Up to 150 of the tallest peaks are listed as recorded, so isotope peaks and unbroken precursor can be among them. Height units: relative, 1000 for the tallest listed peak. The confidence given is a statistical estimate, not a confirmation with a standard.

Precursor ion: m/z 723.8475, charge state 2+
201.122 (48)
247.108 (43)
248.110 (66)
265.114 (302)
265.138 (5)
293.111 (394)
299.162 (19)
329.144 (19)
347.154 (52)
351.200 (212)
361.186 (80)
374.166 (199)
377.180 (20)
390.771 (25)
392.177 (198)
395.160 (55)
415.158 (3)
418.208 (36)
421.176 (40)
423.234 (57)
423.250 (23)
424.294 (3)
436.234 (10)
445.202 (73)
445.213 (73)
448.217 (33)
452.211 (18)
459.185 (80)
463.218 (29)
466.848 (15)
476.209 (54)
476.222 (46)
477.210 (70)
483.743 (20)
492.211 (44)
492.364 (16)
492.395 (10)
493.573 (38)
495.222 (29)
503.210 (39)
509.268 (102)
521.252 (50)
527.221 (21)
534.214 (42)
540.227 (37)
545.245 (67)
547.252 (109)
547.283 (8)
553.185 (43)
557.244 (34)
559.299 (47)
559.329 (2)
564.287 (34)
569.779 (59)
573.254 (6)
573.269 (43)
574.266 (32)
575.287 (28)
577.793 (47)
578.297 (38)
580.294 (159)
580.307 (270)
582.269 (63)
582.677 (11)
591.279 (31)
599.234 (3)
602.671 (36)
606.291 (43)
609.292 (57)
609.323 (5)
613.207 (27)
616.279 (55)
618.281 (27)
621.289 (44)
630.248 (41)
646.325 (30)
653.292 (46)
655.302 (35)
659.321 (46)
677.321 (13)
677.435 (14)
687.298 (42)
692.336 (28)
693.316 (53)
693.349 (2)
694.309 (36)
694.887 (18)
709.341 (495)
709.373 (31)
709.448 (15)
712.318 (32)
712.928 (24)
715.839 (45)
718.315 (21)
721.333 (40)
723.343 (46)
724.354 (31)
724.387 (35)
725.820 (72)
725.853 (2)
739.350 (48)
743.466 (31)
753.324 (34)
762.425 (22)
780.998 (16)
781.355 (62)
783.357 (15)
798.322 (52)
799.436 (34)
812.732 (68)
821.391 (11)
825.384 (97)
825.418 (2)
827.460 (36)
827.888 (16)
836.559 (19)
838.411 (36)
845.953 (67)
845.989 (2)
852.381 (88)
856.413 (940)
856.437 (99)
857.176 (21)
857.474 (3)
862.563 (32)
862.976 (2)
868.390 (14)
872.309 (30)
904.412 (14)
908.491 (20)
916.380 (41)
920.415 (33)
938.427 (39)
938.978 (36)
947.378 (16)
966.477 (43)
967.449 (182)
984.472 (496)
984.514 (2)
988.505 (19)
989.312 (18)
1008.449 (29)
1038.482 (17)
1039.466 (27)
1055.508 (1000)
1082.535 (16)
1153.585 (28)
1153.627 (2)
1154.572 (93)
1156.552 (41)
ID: EYVAQFEASAFGK
Conf.: near certain, 99%
Modifications: none | Molecular formula: C67H95N15O21 | Monoisotopic mass: 1445.6827 Da | Error: -1.6 ppm | Share of listed intensity explained: 56% | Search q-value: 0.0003 | Neutral mass: 1445.680 Da | Order not fixed by the main ion series: S9-A10, F11-K13
Assigned peaks:
| m/z | ion |
|---|---|
| 351.200 | y3 |
| 509.268 | y5 |
| 580.307 | y6 |
| 709.341 | y7 |
| 856.413 | y8 |
| 984.472 | y9 |
| 1055.508 | y10 |
| 1154.572 | y11 |
| 577.793 | y11^2+ |
| 659.321 | y12^2+ |
| 293.111 | b2 |
| 392.177 | b3 |
| 463.218 | b4 |
| 591.279 | b5 |
| 938.427 | b8 |
| 838.411 | y8-H2O |
| 967.449 | y9-NH3 |
| 1038.482 | y10-NH3 |
| 374.166 | b3-H2O |
| 445.202 | b4-H2O |
| 573.269 | b5-H2O |
| 920.415 | b8-H2O |
| 265.114 | a2 |
| 377.180 | internal ASAF |
| 476.209 | internal AQFE |
| 578.297 | y11^2+ M+1 |

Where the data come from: Proteins were proteolysed with trypsin.